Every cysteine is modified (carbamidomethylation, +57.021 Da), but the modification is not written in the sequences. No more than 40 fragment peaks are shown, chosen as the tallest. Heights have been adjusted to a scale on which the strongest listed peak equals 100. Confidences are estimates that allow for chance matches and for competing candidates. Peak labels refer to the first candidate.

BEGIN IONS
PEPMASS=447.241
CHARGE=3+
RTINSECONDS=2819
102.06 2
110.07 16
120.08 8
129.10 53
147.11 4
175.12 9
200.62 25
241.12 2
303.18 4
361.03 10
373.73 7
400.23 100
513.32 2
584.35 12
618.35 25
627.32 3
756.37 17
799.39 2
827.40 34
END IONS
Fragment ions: 175.12: y(1) +R; 303.18: y(3) +AG; 400.23: y(4) +P; 200.62: y(4) 2+; 513.32: y(5) +L; 584.35: y(6) +A; 627.32: b(6); 756.37: b(7) +E; 827.40: b(8) +A; 102.06: imm. E
Likeliest peptide: LRDGQGEALPAGR - near certain, 99%
Chemical formula: C55H94N20O19
Calculated mass: 1338.7004 Da
Intensity explained: 62%
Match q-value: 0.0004
Protein match: GGDEF domain protein (PP_0165, Q88RG5)
Protein positions: 451-463
Precursor neutral mass: 1338.701 Da
Order not fixed by the main ion series: L1-G6, A11-G12

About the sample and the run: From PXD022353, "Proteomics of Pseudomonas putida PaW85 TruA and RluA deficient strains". Biological source: Pseudomonas putida KT2440. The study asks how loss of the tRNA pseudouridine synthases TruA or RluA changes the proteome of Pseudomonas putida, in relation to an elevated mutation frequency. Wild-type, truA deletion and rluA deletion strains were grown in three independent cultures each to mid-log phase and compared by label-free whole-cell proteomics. Recorded for this sample: strain: PaW85 (KT2440 isogenic); material: whole cells; genotype: wild type; medium: M9 glucose + casamino acids; time: mid-log phase. The digesting enzyme was trypsin. Spectra were acquired on LTQ Orbitrap XL.